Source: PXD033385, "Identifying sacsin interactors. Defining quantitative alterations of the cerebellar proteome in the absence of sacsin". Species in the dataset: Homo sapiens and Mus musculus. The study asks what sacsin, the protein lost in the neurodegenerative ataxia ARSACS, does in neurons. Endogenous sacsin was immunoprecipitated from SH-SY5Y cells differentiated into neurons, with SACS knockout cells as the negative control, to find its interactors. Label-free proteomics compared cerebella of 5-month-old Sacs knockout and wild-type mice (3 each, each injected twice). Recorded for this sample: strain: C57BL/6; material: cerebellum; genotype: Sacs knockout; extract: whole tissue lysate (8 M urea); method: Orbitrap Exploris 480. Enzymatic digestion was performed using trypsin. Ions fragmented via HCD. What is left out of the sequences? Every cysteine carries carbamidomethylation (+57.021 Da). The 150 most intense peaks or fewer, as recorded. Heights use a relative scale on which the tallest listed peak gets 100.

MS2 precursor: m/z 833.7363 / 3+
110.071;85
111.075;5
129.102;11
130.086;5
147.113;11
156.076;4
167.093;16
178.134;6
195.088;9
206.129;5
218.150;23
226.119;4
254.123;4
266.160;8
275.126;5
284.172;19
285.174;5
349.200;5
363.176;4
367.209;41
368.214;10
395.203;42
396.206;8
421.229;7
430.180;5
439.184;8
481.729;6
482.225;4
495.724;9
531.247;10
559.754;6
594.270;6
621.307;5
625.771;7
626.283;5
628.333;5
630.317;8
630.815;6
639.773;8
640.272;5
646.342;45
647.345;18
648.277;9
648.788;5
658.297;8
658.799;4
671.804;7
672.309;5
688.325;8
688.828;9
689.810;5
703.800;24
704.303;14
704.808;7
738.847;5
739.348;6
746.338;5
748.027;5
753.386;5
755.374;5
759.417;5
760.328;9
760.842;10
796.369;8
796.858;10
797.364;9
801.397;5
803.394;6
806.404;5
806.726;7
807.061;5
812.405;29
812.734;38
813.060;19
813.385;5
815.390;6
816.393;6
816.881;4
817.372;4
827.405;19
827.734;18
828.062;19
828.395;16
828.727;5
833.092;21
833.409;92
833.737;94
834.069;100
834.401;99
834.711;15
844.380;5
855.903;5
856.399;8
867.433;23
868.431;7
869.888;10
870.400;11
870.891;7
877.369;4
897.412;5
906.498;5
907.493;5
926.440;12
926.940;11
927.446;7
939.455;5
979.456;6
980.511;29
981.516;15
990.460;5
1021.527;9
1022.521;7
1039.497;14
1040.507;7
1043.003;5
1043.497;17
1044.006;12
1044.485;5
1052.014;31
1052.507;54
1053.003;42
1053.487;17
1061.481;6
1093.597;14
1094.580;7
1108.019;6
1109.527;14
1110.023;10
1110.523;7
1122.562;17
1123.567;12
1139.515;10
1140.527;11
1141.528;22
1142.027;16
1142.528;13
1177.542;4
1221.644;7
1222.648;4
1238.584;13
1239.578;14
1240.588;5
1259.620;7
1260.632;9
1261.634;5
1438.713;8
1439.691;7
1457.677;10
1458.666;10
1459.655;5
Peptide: M(ox)FDRHSSLAGCQIINYRTDAK, almost certain
Modified residues: oxidation on M1
Chemical formula: C105H167N33O34S2
Cleavages seen: 12 of 20
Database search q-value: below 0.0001
Matched peaks: imm(H) 110.071, imm(H)+i 111.075, y1-H2O 129.102, y1-NH3 130.086, y1 147.113, y3²⁺ 167.093, y2 218.150, b7-H2O²⁺ 430.180, b7²⁺ 439.184, b8²⁺ 495.724, b9²⁺ 531.247, b10²⁺ 559.754, b11²⁺ 639.773, b11²⁺+i 640.272, b12²⁺ 703.800, b12²⁺+i 704.303, b12²⁺+2i 704.808, y6 753.386, y13²⁺ 755.374, b13²⁺ 760.328, y14-NH3²⁺ 803.394, p-CH4SO³⁺ 812.405, p-CH4SO³⁺+i 812.734, b14²⁺ 816.881, p³⁺ 833.737, p³⁺+i 834.069, p³⁺+2i 834.401, y7 867.433, y7+i 868.431, b7 877.369, y8 980.511, y8+i 981.516, b8 990.460, b9 1061.481, y9 1093.597, b19²⁺ 1141.528, b19²⁺+i 1142.027, b19²⁺+2i 1142.528, y10 1221.644, y10+i 1222.648, y12 1438.713